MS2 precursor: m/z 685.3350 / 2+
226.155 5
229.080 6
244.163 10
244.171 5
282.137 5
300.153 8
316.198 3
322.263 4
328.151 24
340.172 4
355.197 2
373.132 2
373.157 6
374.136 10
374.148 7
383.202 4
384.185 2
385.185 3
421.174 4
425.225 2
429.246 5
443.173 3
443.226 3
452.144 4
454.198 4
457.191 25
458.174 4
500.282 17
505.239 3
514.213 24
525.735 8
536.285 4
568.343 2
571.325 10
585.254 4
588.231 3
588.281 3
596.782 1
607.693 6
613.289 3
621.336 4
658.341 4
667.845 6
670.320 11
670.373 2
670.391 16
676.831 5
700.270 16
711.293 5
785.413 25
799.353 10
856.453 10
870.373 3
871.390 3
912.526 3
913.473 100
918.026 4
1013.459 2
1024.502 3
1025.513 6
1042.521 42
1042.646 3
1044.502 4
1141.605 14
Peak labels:
* 244.163 = y2 +PK
* 429.246 = y4 +GQ
* 500.282 = y5 +A
* 571.325 = y6 +A
* 670.391 = y7 +V
* 785.413 = y8 +D
* 856.453 = y9 +A
* 913.473 = y10 +G
* 1042.521 = y11 +E
* 1141.605 = y12 +V
* 229.080 = b2 +[Acetyl]-AD
* 328.151 = b3 +V
* 457.191 = b4 +E
* 514.213 = b5 +G
* 585.254 = b6 +A
* 700.270 = b7 +D
* 799.353 = b8 +V
* 870.373 = b9 +A
* 226.155 = y2-18
* 355.197 = y3-17
* 1024.502 = y11-18
* 300.153 = a3
* 676.831 = prec-17^2+
Possible identities:
1. [Acetyl]-ADVEGADVAAGQPK	very strong, 99%
Mods: acetylation on the N-terminus
Chemical formula: C57H92N16O23
Cleavages seen: 10 of 13
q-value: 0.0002
Protein match: 40S ribosomal protein S15-like (LOC104234324, A0A1U7X1Z5)
Location: 2-15
Order taken from the database: A1-D2, G11-Q12, P13-K14

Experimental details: This one is from Nicotiana benthamiana. The sample: material: leaf; treatment: TurboID-EYFP-p14 (bait); extract: streptavidin enrichment of biotinylated proteins; dose: 200 µM biotin; time: 40 h post-infiltration plus 6 h biotin; method: timsTOF Pro 2, DDA. Digestion enzyme: trypsin.